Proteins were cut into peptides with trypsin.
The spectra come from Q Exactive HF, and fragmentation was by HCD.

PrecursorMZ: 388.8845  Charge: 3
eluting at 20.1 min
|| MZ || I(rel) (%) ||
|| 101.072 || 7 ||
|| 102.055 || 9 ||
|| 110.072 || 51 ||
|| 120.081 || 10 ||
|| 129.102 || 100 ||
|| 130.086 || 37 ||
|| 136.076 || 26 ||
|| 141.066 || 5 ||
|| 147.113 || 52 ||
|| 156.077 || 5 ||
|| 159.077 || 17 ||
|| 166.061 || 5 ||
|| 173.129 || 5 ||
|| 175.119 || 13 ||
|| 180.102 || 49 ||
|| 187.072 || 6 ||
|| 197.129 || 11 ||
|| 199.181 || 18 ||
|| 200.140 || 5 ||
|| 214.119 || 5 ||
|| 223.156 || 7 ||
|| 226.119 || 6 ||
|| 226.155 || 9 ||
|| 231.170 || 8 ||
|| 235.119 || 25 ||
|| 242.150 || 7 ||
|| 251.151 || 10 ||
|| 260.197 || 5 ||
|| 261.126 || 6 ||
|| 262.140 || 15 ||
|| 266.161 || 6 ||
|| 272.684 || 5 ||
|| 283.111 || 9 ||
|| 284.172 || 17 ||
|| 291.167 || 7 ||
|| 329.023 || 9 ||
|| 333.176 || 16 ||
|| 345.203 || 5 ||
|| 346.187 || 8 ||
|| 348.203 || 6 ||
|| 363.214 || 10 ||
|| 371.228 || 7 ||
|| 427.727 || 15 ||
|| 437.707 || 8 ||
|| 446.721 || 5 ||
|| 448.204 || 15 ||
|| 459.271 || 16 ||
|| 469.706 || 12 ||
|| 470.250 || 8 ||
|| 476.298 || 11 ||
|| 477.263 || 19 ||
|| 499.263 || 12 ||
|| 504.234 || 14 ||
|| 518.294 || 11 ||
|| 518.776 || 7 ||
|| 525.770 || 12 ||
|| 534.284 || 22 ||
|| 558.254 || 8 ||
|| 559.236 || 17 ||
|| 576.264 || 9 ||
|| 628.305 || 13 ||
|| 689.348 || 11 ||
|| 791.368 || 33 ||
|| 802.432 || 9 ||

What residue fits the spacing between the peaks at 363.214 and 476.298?
The observed gap, 113.084, agrees with the residue mass of leucine or isoleucine (L/I), 113.084.

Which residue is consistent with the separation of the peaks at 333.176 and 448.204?
The step is 115.028; aspartate (D) has residue mass 115.027 and matches it.

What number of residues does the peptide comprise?
Number of residues: 10.

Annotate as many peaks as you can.
y1 = 147.11; y2 = 262.14; y3 = 333.18; y4 = 448.20; y5 = 576.26; y6 = 689.35; y7 = 802.43; y8^2 = 470.25; y9^2 = 518.78; b2 = 226.16; b3 = 363.21; b4 = 476.30; y1-18 = 129.10; y1-17 = 130.09; y5-18 = 558.25; y5-17 = 559.24; b3-18 = 345.20; b3-17 = 346.19; b4-17 = 459.27; int PHL = 348.20; immonium Q = 101.07; immonium H = 110.07

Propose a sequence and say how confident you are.
KPHLLQDADK [near certain, 99%]

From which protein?
Protein ACCUMULATION AND REPLICATION OF CHLOROPLASTS 6, chloroplastic (ARC6, Q9FIG9, Arabidopsis thaliana), residues 365 to 374; the same sequence is also encoded elsewhere (other genes: 5).

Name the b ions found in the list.
b2, b3 and b4.